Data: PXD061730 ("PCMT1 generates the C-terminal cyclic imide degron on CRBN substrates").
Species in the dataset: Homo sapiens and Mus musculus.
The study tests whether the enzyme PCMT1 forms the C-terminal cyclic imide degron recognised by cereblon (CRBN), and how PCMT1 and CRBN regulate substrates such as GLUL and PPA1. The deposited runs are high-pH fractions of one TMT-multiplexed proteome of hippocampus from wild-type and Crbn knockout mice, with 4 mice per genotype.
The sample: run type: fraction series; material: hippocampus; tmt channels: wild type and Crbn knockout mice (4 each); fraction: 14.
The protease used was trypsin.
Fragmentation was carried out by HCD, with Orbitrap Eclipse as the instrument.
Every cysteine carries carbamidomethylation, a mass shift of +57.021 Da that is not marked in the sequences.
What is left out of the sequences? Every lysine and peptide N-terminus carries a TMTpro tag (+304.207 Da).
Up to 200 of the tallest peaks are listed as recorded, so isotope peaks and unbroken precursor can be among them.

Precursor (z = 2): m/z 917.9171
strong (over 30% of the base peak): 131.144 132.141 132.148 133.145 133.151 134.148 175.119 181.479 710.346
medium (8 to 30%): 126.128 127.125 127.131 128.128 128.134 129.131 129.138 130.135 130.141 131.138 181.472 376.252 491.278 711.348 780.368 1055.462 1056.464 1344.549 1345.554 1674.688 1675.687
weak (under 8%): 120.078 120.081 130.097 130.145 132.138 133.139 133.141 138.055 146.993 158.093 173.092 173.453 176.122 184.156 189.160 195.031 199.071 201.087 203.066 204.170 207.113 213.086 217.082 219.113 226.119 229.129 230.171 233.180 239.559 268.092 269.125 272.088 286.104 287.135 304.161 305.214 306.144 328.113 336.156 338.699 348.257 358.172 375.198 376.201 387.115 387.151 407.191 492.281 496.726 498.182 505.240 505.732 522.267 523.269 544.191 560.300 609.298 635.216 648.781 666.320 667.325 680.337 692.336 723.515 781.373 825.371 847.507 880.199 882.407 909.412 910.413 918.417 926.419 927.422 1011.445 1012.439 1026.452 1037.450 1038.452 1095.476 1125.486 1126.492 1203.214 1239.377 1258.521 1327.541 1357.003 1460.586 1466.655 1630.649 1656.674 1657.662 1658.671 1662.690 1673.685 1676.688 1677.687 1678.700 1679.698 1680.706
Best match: ADSSDETDTSFAER
Confidence: confident, 99%
Chemical formula: C68[13C]7H116N18[15N]2O33; Calculated mass: 1833.8189 Da; Precursor mass error: +0.4 ppm; Bond coverage: 11 of 13; Protein: Erythrocyte membrane protein band 4.1 like 1 (Epb41l1, E9PV14); Observed mass: 1833.820 Da; Order not shown by the fragments: S3-D5
Peak labels: y1+ 175.12 | y2+ 304.16 | y3+ 375.20 | y4+ 522.27 | y5+ 609.30 | y6+ 710.35 | y7+ 825.37 | y8+ 926.42 | y9+ 1055.46 | y12+ 1344.55 | b1+ 376.25 | b2+ 491.28 | b5+ 780.37 | b6+ 909.41 | b8+ 1125.49 | y1-NH3+ 158.09 | y2-NH3+ 287.14 | y3-NH3+ 358.17 | y4-NH3+ 505.24 | y6-H2O+ 692.34 | y9-H2O+ 1037.45 | b3-H2O+ 560.30 | a1+ 348.26 | internal AE-CO 173.09 | internal TD-H2O 199.07 | internal AE 201.09 | internal DS 203.07 | internal TD 217.08 | internal FA 219.11 | internal SFA 306.14 | internal TSF 336.16 | internal TSFA 407.19 | immonium F 120.08 | intact tag 305.21 | reporter ion 126.13 | reporter ion 127.13 | reporter ion 127.13 | reporter ion 128.13 | reporter ion 128.13 | reporter ion 129.13 | reporter ion 129.14 | reporter ion 130.14 | reporter ion 130.14 | reporter ion 130.15 | reporter ion 131.14 | reporter ion 131.14 | reporter ion 132.14 | reporter ion 132.14 | reporter ion 132.15 | reporter ion 133.14 | reporter ion 133.14 | reporter ion 133.15 | reporter ion 133.15 | reporter ion 134.15 | y1+ isotope 176.12 | b2+ isotope 492.28 | y4+ isotope 523.27 | y6+ isotope 711.35 | b5+ isotope 781.37 | b6+ isotope 910.41 | y8+ isotope 927.42 | y9+ isotope 1056.46 | b8+ isotope 1126.49